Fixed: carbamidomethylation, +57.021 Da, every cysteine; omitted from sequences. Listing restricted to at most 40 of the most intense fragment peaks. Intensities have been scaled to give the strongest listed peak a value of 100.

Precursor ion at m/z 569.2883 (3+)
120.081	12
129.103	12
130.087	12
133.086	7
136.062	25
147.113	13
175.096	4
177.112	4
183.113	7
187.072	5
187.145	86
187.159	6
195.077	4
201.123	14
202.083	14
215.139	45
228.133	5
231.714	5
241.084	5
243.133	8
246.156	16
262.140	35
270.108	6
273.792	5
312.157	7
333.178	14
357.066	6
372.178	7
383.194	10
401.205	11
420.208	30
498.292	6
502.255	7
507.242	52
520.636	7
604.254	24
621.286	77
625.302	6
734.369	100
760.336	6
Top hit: TLADTLEEVLNSSADK [secure, 99%]
Modified residues: none
Chemical formula: C71H120N18O30
Intensity explained: 78%
Backbone bonds with an ion: 10 of 15
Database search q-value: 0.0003
Neutral mass: 1704.843 Da
Peak annotations: {"y1-H2O": 129.103, "y1-NH3": 130.087, "y1": 147.113, "int AD": 187.072, "a2": 187.145, "int NS": 202.083, "b2": 215.139, "int LN": 228.133, "int LE": 243.133, "y2": 262.140, "y3": 333.178, "int LEE": 372.178, "b4-H2O": 383.194, "b4": 401.205, "y4": 420.208, "b5": 502.255, "y5": 507.242, "y6-NH3": 604.254, "y6": 621.286, "y7": 734.369}

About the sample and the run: enzyme=trypsin.